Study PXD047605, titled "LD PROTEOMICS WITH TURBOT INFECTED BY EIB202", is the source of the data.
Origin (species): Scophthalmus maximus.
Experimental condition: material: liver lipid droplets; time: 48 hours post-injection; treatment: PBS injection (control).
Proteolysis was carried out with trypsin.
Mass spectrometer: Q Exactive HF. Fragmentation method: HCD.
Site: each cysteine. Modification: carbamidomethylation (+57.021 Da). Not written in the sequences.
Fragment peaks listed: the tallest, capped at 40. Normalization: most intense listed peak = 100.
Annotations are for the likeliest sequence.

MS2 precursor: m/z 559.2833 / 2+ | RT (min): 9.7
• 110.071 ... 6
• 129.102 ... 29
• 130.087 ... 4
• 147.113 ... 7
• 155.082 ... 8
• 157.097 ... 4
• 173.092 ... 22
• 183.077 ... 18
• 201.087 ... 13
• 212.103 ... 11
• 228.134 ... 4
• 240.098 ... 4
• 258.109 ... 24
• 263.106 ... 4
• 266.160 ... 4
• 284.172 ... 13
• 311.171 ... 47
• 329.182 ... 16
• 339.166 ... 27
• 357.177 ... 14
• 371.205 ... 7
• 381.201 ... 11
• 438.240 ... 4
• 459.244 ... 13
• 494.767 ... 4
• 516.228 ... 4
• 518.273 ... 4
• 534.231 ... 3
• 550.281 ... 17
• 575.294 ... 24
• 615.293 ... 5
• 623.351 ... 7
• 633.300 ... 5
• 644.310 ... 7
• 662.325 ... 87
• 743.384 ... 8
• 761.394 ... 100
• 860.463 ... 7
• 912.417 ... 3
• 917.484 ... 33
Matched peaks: 761.394 (y7), 662.325 (y6), 917.484 (y9), 129.102 (y1-H2O), 339.166 (b4-H2O), 258.109 (b3), 575.294 (y5), 173.092 (a2), 183.077 (b2-H2O), 550.281 (precursor-H2O(2+)), 329.182 (a4), 357.177 (b4), 459.244 (y9(2+)), 201.087 (b2), 284.172 (y2), 381.201 (y7(2+)), 743.384 (y7-H2O), 147.113 (y1), 371.205 (y3), 644.310 (y6-H2O), 860.463 (y8), 110.071 (H immonium), 228.134 (internal AGV), 130.087 (y1-NH3), 266.160 (y2-H2O), 518.273 (y4), 157.097 (internal GV), 240.098 (b3-H2O), 494.767 (y10(2+))
Proposed peptide: EAGVVSGFSHK
Posterior probability: 99%
Chemical formula: C49H76N14O16
Precursor error: -3.9 ppm
Explained intensity: 84%
Bond coverage: 10 of 10
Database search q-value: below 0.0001
Observed mass: 1116.552 Da
Residues the ladder does not order: none